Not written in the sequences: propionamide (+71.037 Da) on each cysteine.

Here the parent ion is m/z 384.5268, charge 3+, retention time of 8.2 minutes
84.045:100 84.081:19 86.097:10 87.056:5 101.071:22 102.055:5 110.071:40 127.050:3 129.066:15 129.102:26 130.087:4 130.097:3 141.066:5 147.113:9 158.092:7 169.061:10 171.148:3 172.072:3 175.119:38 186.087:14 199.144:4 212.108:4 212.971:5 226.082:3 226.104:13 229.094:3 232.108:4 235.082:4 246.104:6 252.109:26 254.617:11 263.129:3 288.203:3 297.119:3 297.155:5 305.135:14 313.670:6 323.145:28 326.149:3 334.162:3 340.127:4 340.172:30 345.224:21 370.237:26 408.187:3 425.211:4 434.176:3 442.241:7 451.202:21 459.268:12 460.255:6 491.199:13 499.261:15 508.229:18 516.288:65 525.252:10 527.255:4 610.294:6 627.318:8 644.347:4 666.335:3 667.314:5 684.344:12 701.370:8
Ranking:
- HNAQGQGNGLR (firm)
Modifications: none; Mass error: -0.5 ppm; From protein: Protein phosphatase 1A (PPM1A, O62829); Neutral mass: 1150.559 Da
Labelled peaks:
- 175.119: y1
- 288.203: y2
- 345.224: y3
- 459.268: y4
- 516.288: y5
- 644.347: y6
- 701.370: y7
- 252.109: b2
- 323.145: b3
- 451.202: b4
- 226.104: b4 2+
- 508.229: b5
- 254.617: b5 2+
- 158.092: y1-NH3
- 442.241: y4-NH3
- 499.261: y5-NH3
- 627.318: y6-NH3
- 684.344: y7-NH3
- 235.082: b2-NH3
- 305.135: b3-H2O
- 434.176: b4-NH3
- 491.199: b5-NH3
- 246.104: b5-NH3 2+
- 172.072: int(GN)
- 186.087: int(NA)
- 229.094: int(GNG)
- 84.045: immonium Q-NH3
- 86.097: immonium L/I
- 87.056: immonium N
- 101.071: immonium Q
- 110.071: immonium H

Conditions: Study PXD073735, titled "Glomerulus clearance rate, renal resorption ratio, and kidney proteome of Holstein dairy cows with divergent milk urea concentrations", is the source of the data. Source organism: Bos taurus. Sample details: strain: German Holstein; material: kidney cortex and medulla; medium: total mixed ration, 15% crude protein. The protease here was trypsin. Spectra from Q Exactive HF.